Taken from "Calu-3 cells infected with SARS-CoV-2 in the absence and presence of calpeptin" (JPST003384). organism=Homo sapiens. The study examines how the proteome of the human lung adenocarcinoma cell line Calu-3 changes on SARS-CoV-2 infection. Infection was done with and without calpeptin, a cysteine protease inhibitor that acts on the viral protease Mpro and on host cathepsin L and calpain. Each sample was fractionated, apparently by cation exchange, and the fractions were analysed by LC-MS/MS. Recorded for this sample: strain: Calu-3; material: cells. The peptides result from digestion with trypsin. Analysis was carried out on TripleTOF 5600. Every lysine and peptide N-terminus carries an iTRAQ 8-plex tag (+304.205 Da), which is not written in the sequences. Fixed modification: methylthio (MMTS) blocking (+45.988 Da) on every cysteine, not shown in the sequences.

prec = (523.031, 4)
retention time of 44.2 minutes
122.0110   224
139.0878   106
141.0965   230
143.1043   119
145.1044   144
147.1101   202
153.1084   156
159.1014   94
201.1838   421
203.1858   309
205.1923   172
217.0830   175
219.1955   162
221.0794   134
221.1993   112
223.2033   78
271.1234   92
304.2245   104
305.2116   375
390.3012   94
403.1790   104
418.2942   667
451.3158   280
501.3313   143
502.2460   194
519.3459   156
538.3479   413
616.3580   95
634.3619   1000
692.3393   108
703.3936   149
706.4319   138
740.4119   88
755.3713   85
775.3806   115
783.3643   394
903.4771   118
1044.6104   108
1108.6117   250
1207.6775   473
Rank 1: LTDCVVMRDPASK
Reliability: confident, 99%
Close rivals: none
Modified residues: only the fixed ones | Chemical formula: C74[13C]14H153N23[15N]2O26S3 | Intensity explained: 56% | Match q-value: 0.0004 | Protein: Heterogeneous nuclear ribonucleoproteins A2/B1 (HNRNPA2B1, P22626) | Order not shown by the fragments: M7-D9, P10-A11
Annotation: 217.08 -> internal-TD, 305.21 -> intact tag, 390.30 -> a1, 418.29 -> b1, 451.32 -> y1, 501.33 -> b2-H2O, 519.35 -> b2, 538.35 -> y2, 616.36 -> b3-H2O, 634.36 -> b3, 692.34 -> b9²⁺, 706.43 -> y4, 755.37 -> a4, 783.36 -> b4, 1108.61 -> y7, 1207.68 -> y8